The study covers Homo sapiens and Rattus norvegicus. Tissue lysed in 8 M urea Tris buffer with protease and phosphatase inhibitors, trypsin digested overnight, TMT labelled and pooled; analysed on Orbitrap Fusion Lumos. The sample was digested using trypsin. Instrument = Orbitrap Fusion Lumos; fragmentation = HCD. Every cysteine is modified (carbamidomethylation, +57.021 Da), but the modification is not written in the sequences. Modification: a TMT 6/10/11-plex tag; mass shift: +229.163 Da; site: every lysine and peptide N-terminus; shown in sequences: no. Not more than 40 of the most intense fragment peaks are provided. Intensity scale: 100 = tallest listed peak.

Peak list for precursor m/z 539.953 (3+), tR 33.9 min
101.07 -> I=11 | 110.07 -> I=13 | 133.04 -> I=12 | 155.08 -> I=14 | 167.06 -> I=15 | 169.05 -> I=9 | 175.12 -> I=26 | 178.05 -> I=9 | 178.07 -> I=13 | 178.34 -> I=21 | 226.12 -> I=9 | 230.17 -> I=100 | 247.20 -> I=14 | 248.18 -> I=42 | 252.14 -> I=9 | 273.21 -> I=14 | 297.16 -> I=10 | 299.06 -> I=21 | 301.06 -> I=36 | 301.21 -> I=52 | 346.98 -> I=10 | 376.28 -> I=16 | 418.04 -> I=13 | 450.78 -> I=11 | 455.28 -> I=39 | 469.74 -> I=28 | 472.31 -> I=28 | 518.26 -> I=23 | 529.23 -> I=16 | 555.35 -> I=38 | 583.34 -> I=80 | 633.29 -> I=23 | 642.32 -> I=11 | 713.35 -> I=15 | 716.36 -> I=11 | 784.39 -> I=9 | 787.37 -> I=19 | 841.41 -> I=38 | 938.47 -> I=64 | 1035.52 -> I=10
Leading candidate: APGQPPGAALCHGR
Probability: 99%
Intensity explained: 67%; Protein's organism: Homo sapiens; Observed mass: 1616.837 Da; Order taken from the database: P2-G3, C11-G13
Matched peaks: 230.17: tag ion, 583.34: b4, 938.47: y9, 301.21: b1, 455.28: b3, 841.41: y8, 555.35: a4, 469.74: y9²⁺, 175.12: y1, 518.26: y10²⁺, 529.23: y4, 713.35: y6, 155.08: PG internal, 273.21: a1, 110.07: imm(H), 133.04: imm(C(cam)), 101.07: imm(Q), 642.32: y5, 1035.52: y10, 297.16: PGAA internal, 252.14: PPG internal, 226.12: QP internal, 784.39: y7